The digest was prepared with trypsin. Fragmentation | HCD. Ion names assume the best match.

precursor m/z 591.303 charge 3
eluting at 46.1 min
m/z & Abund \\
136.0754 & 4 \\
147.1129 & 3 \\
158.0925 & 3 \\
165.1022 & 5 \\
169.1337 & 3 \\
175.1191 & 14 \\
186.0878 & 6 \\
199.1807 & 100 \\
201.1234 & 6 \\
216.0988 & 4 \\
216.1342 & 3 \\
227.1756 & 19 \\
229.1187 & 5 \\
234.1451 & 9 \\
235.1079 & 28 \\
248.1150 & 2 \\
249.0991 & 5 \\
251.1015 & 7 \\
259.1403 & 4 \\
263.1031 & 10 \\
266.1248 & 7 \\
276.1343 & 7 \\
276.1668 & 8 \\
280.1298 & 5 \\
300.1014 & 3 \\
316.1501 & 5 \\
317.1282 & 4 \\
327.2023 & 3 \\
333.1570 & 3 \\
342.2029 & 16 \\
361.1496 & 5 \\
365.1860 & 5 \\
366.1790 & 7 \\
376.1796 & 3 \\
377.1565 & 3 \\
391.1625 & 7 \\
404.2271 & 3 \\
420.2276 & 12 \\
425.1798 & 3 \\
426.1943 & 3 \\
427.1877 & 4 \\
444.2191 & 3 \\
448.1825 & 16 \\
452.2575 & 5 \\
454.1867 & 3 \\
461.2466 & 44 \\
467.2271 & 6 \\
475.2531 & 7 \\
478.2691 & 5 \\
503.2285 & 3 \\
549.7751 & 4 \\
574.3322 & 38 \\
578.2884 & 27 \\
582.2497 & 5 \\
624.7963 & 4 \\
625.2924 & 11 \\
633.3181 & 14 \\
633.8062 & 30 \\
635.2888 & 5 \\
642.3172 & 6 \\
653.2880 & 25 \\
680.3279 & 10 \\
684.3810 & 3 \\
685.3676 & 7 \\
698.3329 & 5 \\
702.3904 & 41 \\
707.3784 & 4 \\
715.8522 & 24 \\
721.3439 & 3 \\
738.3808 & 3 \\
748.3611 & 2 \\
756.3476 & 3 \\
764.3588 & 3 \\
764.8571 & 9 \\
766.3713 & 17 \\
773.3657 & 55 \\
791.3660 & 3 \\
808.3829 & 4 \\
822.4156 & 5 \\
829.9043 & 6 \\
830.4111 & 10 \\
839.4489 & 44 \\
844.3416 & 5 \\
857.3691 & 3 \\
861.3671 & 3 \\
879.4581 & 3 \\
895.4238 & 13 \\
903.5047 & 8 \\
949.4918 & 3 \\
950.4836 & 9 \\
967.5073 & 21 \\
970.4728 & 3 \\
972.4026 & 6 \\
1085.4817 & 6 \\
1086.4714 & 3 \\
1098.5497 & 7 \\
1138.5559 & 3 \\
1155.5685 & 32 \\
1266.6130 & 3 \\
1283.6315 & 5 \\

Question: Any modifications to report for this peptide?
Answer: No, none.

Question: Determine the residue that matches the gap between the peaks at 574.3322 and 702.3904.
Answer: The spacing comes out at 128.0582. That corresponds to glutamine (Q), residue mass 128.0586.

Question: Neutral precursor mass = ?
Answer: It is 1770.887 Da, since (m/z − 1.00728) × 3 gives that value.

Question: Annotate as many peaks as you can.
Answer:
175.1191	y(1) +R
276.1668	y(2) +T
404.2271	y(3) +Q
461.2466	y(4) +G
574.3322	y(5) +I
702.3904	y(6) +Q
839.4489	y(7) +H
420.2276	y(7)++
967.5073	y(8) +Q
1098.5497	y(9) +M
549.7751	y(9)++
1155.5685	y(10) +G
578.2884	y(10)++
1283.6315	y(11) +Q
642.3172	y(11)++
715.8522	y(12)++ +F
773.3657	y(13)++ +D
829.9043	y(14)++ +I
227.1756	b(2) +LI
342.2029	b(3) +D
158.0925	y(1)-NH3
259.1403	y(2)-NH3
444.2191	y(4)-NH3
684.3810	y(6)-H2O
685.3676	y(6)-NH3
822.4156	y(7)-NH3
949.4918	y(8)-H2O
950.4836	y(8)-NH3
475.2531	y(8)-H2O++
1266.6130	y(11)-NH3
633.3181	y(11)-H2O++
633.8062	y(11)-NH3++
764.3588	y(13)-H2O++
764.8571	y(13)-NH3++
199.1807	a(2)
186.0878	int(QG)
201.1234	int(ID-CO)
229.1187	int(ID)
235.1079	int(DF-CO)
263.1031	int(DF)
266.1248	int(QH)
276.1343	int(FQ)
317.1282	int(QGM)
333.1570	int(FQG)
391.1625	int(DFQ)
448.1825	int(DFQG)
454.1867	int(GMQH)
830.4111	y(14)++ isotope

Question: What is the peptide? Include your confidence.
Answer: LIDFQGMQHQIGQTR (prob. 0.99)

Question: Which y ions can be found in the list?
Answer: y1, y2, y3, y4, y5, y6, y7, y8, y9, y10, y11, y12, y13 and y14.

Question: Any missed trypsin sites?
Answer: Missed sites: 0.